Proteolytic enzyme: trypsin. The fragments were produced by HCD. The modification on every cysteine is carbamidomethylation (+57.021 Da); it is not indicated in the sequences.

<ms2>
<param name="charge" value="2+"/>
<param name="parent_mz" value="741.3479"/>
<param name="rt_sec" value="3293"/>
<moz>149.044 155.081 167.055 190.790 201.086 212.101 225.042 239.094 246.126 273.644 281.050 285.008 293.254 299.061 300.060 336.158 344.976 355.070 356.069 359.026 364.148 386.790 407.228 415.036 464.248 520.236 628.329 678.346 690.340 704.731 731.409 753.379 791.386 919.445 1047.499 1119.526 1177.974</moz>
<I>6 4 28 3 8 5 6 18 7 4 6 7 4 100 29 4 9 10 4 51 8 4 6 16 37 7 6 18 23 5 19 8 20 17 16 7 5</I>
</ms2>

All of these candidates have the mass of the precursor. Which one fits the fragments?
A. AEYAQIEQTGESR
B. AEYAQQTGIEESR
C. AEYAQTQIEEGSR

Answer: B
A count of matched b and y ions gives 4 for A, 7 for B and 5 for C.

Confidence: high
Ion assignments:
201.09	b2
336.16	a3
364.15	b3
520.24	y4
690.34	y6
791.39	y7
919.45	y8
1047.50	y9